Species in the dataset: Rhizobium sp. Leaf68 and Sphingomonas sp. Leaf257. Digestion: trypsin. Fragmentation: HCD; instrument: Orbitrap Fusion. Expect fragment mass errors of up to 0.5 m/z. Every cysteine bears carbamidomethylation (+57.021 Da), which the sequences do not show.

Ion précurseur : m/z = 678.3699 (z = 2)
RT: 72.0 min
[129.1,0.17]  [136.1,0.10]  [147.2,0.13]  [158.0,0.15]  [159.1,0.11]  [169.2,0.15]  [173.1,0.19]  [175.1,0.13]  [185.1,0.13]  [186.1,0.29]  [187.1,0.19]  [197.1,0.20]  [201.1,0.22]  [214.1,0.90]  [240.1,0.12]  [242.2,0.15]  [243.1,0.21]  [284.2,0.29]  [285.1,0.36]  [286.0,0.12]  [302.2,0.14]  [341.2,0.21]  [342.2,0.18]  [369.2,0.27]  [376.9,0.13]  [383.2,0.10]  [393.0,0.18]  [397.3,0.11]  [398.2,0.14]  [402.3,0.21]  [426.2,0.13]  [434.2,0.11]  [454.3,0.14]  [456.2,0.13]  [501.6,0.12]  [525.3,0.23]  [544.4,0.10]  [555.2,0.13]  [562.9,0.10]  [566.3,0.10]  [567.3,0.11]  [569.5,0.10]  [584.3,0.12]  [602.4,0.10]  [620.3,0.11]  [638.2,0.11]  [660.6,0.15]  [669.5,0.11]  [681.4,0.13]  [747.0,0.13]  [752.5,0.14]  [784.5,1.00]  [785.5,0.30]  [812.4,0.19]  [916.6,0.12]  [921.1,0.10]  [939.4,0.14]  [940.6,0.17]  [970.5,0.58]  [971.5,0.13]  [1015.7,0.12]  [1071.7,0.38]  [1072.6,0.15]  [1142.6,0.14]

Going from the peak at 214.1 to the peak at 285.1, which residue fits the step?
Taking the difference yields 71.0, in agreement with alanine (A), residue mass 71.0.

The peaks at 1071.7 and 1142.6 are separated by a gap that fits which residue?
The residue mass of alanine (A) is 71.0, which matches the gap of 70.9.

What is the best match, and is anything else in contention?
VNATGEPWVAALK (very high)

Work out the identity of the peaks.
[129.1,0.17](y1-H2O)  [136.1,0.10](n/a)  [147.2,0.13](y1)  [158.0,0.15](n/a)  [159.1,0.11](imm W)  [169.2,0.15](n/a)  [173.1,0.19](n/a)  [175.1,0.13](n/a)  [185.1,0.13](n/a)  [186.1,0.29](a2)  [187.1,0.19](n/a)  [197.1,0.20](b2-NH3)  [201.1,0.22](n/a)  [214.1,0.90](b2)  [240.1,0.12](n/a)  [242.2,0.15](y2-H2O)  [243.1,0.21](n/a)  [284.2,0.29](n/a)  [285.1,0.36](b3)  [286.0,0.12](n/a)  [302.2,0.14](n/a)  [341.2,0.21](n/a)  [342.2,0.18](n/a)  [369.2,0.27](b4-NH3)  [376.9,0.13](n/a)  [383.2,0.10](n/a)  [393.0,0.18](y7 2+)  [397.3,0.11](n/a)  [398.2,0.14](n/a)  [402.3,0.21](y4)  [426.2,0.13](b5-NH3)  [434.2,0.11](n/a)  [454.3,0.14](n/a)  [456.2,0.13](n/a)  [501.6,0.12](n/a)  [525.3,0.23](n/a)  [544.4,0.10](n/a)  [555.2,0.13](b6-NH3)  [562.9,0.10](n/a)  [566.3,0.10](n/a)  [567.3,0.11](n/a)  [569.5,0.10](n/a)  [584.3,0.12](n/a)  [602.4,0.10](n/a)  [620.3,0.11](n/a)  [638.2,0.11](n/a)  [660.6,0.15](n/a)  [669.5,0.11](precursor-H2O 2+)  [681.4,0.13](n/a)  [747.0,0.13](n/a)  [752.5,0.14](n/a)  [784.5,1.00](y7)  [785.5,0.30](y7 13C)  [812.4,0.19](n/a)  [916.6,0.12](n/a)  [921.1,0.10](n/a)  [939.4,0.14](n/a)  [940.6,0.17](n/a)  [970.5,0.58](y9)  [971.5,0.13](y9 13C)  [1015.7,0.12](n/a)  [1071.7,0.38](y10)  [1072.6,0.15](y10 13C)  [1142.6,0.14](y11)

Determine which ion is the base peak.
The ion at m/z 784.5 is y7, corresponding to the last 7 residues (PWVAALK), charge 1+.

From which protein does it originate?
Dienelactone hydrolase family protein (HKX05_05050, A0A7Y7US73, Sphingomonas sanguinis), residues 236 to 248 (not unique: other genes encoding it, 4).

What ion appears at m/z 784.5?
At m/z 784.5 the ion is y7, which denotes the last 7 residues (PWVAALK), charge 1+.